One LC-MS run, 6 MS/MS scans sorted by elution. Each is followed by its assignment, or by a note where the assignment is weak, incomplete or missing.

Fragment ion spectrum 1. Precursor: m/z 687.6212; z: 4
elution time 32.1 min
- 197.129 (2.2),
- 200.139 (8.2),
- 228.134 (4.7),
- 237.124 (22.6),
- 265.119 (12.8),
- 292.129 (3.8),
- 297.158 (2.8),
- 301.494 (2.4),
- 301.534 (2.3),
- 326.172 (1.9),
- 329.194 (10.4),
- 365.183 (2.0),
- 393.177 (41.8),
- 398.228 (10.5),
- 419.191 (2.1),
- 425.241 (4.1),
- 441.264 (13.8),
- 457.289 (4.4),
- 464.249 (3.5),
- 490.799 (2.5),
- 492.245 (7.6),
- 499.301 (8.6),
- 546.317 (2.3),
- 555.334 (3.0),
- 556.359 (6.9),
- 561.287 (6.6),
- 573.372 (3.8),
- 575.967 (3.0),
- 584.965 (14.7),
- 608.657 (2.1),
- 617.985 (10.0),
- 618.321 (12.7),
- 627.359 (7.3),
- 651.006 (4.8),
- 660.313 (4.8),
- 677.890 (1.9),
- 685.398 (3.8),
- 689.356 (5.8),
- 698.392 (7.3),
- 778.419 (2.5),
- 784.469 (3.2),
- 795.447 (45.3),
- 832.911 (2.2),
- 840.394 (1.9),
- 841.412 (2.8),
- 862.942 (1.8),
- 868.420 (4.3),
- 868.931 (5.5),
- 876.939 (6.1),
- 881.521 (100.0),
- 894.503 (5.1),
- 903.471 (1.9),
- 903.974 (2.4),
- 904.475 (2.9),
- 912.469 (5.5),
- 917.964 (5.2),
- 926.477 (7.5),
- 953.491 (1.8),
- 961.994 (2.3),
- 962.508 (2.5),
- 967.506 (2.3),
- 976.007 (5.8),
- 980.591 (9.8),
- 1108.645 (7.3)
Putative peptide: ARRPQGEQDRSSLAEAVVPAQGPVAR as its M+2 isotope
Reliability: high, 90%
Other possibilities: none
Formula: C114H193N41O38
Matched peaks: y5 499.30; y6 627.36; y7 698.39; y8 795.45; y8²⁺ 398.23; y9 894.50; b15²⁺ 841.41; b15³⁺ 561.29; b16²⁺ 876.94; b16³⁺ 584.97; b17²⁺ 926.48; b17³⁺ 617.99; b18²⁺ 976.01; b18³⁺ 651.01; y8-NH3 778.42; y18-NH3²⁺ 903.47; b15-NH3²⁺ 832.91; b16-NH3²⁺ 868.42; b17-NH3²⁺ 917.96; b18-NH3²⁺ 967.51; int. PAQ 297.16; b17³⁺ 13C 618.32; y18-NH3²⁺ 13C 903.97; y18-NH3²⁺ 13C2 904.48

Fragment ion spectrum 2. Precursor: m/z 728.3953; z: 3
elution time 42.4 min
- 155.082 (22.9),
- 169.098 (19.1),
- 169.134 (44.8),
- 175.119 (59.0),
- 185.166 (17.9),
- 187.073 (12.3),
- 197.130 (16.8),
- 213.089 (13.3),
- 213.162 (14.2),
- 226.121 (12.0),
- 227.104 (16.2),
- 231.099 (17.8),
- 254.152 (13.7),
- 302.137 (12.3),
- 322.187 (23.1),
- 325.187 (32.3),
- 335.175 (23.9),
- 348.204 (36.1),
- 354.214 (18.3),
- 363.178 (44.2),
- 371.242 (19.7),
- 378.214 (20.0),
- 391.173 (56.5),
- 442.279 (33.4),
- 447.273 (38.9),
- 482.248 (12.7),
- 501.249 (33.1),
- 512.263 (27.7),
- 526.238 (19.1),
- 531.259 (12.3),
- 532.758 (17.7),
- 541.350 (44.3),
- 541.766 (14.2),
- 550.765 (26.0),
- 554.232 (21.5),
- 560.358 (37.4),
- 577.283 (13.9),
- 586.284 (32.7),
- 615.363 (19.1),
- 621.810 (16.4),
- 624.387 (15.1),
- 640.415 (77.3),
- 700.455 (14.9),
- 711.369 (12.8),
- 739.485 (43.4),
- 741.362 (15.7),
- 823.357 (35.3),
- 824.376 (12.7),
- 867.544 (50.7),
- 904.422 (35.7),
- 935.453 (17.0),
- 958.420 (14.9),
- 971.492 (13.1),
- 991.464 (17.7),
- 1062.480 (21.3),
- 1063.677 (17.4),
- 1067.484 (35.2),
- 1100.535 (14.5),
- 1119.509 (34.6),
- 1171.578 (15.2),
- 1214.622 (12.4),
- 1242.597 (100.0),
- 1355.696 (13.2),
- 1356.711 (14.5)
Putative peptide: LAHPSSDDPAAGPVQVVVAPVR as its M+1 isotope
Reliability: very high, 99%
Other possibilities: none
Formula: C96H156N28O30
Matched peaks: y1 175.12; y3 371.24; y4 442.28; y5 541.35; y6 640.42; y7 739.49; y8 867.54; b3 322.19; b8 823.36; b11 1062.48; b12 1119.51; y3-NH3 354.21; int. AGP 226.12; int. GPV 254.15; int. PVQ 325.19

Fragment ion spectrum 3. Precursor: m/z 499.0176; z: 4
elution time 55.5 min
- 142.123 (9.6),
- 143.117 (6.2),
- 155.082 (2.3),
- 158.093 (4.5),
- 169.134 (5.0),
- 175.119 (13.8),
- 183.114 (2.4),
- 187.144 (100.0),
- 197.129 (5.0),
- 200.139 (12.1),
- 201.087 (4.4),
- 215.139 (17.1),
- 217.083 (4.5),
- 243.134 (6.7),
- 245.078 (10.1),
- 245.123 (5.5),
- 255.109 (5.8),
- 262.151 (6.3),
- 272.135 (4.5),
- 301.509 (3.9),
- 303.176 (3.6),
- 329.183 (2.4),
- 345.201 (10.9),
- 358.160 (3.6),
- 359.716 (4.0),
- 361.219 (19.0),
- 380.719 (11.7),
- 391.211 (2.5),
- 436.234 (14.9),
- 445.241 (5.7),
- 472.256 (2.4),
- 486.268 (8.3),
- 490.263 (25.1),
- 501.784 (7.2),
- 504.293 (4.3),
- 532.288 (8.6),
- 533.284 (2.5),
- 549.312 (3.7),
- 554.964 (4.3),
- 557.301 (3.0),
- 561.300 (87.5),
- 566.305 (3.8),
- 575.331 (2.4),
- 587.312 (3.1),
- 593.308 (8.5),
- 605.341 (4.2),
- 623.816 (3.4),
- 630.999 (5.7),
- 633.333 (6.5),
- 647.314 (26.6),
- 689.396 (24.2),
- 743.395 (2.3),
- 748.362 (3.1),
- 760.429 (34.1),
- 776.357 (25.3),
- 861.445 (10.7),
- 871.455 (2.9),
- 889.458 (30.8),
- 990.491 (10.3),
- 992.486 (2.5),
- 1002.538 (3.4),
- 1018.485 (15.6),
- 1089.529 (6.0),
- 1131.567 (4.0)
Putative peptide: TIDRFLDELEAKAEVSR as its M+1 isotope
Reliability: very high, 99%
Other possibilities: none
Formula: C86H142N24O30
Matched peaks: y1 175.12; y2 262.15; y3 361.22; y4 490.26; y5 561.30; y6 689.40; y6²⁺ 345.20; y7 760.43; y7²⁺ 380.72; y8²⁺ 445.24; y9²⁺ 501.78; y10²⁺ 566.31; y11²⁺ 623.82; y14³⁺ 554.96; y15³⁺ 593.31; y16³⁺ 631.00; b2 215.14; b4 486.27; b5 633.33; b7 861.45; b8 990.49; y1-NH3 158.09; y2-NH3 245.12; y4-H2O 472.26; y8-H2O 871.46; y8-H2O²⁺ 436.23; y10-H2O²⁺ 557.30; b2-H2O 197.13; a2 187.14; a5 605.34; int. AK 200.14; int. EA 201.09; int. DE-CO 217.08; int. EL 243.13; int. DE 245.08; int. DR 272.14; int. EAK 329.18; int. LDE 358.16; int. IDRF 532.29

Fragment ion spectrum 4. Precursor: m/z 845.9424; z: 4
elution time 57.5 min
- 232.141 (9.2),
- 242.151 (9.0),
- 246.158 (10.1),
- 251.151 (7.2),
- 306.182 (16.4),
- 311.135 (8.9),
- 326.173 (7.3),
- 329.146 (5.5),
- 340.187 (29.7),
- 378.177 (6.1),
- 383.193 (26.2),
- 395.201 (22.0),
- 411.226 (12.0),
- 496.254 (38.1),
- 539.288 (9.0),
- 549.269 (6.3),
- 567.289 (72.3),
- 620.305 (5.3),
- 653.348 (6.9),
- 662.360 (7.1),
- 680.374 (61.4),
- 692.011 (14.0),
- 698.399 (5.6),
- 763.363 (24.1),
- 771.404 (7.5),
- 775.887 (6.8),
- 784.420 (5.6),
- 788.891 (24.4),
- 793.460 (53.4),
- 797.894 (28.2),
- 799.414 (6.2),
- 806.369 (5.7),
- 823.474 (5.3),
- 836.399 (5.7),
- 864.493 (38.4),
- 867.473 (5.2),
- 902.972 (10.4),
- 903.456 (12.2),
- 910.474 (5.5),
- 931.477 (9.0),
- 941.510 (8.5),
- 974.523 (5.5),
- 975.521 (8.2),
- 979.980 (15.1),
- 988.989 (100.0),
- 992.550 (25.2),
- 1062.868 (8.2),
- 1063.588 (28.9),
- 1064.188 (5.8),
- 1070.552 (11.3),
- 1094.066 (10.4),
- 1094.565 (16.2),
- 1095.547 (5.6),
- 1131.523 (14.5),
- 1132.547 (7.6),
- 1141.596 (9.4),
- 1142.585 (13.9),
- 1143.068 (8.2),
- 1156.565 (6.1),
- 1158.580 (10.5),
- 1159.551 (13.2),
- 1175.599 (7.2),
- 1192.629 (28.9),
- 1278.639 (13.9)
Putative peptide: LTADRVDAVEAHGTGTPLGDPIEAQALLATYGR as its M+2 isotope
Reliability: very high, 99%
Other possibilities: none
Formula: C146H236N42O50
Matched peaks: y2 232.14; y3 395.20; y4 496.25; y5 567.29; y6 680.37; y7 793.46; y8 864.49; y9 992.55; y10 1063.59; y11 1192.63; b7 771.40; b9 941.51; b10 1070.55; b11 1141.60; b12 1278.64; b16²⁺ 797.89; b18²⁺ 902.97; b19²⁺ 931.48; b20²⁺ 988.99; b21³⁺ 692.01; b22²⁺ 1094.07; b23²⁺ 1158.58; y3-NH3 378.18; y5-H2O 549.27; y6-H2O 662.36; y9-NH3 975.52; y11-NH3 1175.60; b4-H2O 383.19; b5-H2O 539.29; b16-H2O²⁺ 788.89; b20-H2O²⁺ 979.98; int. EAQ-H2O 311.14; int. DPI 326.17; int. EAQ 329.15; int. PIE 340.19; int. PIEA 411.23; b22²⁺ 13C 1094.57

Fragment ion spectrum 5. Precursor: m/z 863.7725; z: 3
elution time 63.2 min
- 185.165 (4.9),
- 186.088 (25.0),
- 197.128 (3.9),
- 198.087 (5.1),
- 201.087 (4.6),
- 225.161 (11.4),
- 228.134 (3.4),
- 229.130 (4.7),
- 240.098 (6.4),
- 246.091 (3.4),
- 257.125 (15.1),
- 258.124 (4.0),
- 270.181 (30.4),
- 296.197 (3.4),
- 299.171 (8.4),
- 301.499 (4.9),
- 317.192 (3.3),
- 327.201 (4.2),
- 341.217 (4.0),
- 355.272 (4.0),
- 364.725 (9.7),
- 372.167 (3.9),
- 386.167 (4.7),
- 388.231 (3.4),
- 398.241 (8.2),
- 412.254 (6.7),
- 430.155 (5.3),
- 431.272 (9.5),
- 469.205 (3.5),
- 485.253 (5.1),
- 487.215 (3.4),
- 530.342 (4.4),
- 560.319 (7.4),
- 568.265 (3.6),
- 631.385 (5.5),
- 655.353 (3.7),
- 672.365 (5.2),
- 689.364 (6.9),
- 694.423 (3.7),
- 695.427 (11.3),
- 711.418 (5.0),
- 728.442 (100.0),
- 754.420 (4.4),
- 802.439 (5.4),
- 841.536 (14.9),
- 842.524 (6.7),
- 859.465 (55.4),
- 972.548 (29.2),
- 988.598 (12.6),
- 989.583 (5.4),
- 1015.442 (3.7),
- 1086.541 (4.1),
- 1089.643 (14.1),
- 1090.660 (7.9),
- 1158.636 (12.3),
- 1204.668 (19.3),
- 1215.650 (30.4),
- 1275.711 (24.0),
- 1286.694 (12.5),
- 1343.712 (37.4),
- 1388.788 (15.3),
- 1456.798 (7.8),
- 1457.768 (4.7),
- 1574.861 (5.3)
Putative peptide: NAAETVNDEAWLADTFIPTVAK[Carbamidomethyl]R
Reliability: moderate, 70%
Other possibilities: none
Matched peaks: y3 431.27; y4 530.34; y5 631.39; y6 728.44; y6²⁺ 364.73; y8 988.60; y9 1089.64; y10 1204.67; y11 1275.71; y12 1388.79; y13 1574.86; b2 186.09; b3 257.13; b4 386.17; b5 487.22; b10 1015.44; y6-NH3 711.42; b3-NH3 240.10; b5-H2O 469.21; a3 229.13; int. AE 201.09; int. AW 258.12; int. NDEA 430.16

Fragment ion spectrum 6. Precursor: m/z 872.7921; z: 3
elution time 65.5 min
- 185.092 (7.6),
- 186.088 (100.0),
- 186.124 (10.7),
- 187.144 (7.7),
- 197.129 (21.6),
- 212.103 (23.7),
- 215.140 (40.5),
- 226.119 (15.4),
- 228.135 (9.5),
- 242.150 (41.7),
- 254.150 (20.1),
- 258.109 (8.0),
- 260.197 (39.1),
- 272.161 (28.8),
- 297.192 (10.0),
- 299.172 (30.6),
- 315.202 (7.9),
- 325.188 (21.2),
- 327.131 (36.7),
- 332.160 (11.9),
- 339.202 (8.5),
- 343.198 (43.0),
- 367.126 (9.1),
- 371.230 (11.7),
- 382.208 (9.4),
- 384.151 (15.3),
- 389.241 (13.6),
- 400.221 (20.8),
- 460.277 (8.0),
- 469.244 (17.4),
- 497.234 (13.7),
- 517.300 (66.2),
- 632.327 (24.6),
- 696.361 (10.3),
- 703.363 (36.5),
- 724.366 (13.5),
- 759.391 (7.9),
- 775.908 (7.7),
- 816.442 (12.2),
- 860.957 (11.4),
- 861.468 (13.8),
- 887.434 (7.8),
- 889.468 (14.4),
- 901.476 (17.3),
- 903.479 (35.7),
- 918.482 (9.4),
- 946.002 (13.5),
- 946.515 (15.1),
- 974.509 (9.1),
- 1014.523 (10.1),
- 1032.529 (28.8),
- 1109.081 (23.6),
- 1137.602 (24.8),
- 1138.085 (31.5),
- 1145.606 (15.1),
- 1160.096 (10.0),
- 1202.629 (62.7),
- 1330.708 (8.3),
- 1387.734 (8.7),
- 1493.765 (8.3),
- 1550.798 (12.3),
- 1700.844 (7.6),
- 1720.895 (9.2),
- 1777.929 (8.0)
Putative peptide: AGLTPNDGLGGIYK[Carbamidomethyl]GLESLADGAEIK
Reliability: moderate, 70%
Other possibilities: none
Matched peaks: y2 260.20; y3 389.24; y4 460.28; y5 517.30; y6 632.33; y7 703.36; y8 816.44; y9 903.48; y10 1032.53; y11 1145.61; y12 1202.63; y13 1387.73; y14 1550.80; y14²⁺ 775.91; y16 1720.90; y16²⁺ 860.96; y17 1777.93; y17²⁺ 889.47; y18²⁺ 946.00; y19²⁺ 974.51; y22²⁺ 1137.60; b3 242.15; b4 343.20; y3-H2O 371.23; y8-NH3²⁺ 400.22; y10-H2O 1014.52; b4-H2O 325.19; a4 315.20; int. LT-CO 187.14; int. LT-H2O 197.13; int. PN 212.10; int. LT 215.14; int. GLG 228.14; int. GLT-H2O 254.15; int. GAE 258.11; int. GLT 272.16; int. PND 327.13; int. PNDG 384.15; int. PNDGL 497.23

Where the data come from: The sample was prepared from Streptomyces peucetius subsp. caesius. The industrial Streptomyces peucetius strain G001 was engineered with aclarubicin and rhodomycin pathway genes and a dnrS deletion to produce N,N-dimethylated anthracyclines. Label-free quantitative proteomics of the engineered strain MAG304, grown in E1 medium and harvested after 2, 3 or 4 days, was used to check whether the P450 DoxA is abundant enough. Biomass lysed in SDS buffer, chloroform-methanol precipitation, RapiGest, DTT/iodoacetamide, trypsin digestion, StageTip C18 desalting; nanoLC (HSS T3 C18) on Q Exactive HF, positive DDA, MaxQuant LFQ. The peptides result from digestion with trypsin. Spectra were recorded on Q Exactive HF using HCD fragmentation.